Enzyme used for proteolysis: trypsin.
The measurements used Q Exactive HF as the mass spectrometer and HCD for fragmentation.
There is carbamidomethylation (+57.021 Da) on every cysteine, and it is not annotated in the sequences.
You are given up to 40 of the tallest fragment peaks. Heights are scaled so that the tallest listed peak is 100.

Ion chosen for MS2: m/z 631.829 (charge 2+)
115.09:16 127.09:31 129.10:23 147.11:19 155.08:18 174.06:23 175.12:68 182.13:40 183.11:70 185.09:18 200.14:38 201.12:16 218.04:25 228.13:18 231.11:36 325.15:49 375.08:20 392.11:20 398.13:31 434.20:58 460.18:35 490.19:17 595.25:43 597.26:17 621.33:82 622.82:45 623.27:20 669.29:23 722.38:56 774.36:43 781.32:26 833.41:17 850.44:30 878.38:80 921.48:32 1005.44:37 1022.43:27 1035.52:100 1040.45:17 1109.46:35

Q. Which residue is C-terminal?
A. R = arginine.

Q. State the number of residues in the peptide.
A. 11 residues.

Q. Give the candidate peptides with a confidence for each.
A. QVNAQTPVSYR
Certainty: 99%

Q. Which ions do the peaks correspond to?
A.
y9 1035.52
y5 621.33
y1 175.12
y6 722.38
b3-NH3 325.15
precursor-H2O 2+ 622.82
a2 200.14
y8 921.48
y7 850.44
b2 228.13
y7-NH3 833.41

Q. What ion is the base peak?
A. Peak at m/z 1035.52, assigned y9: the last 9 residues (NAQTPVSYR), charge 1+.

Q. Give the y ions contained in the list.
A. y1, y5, y6, y7, y8 and y9.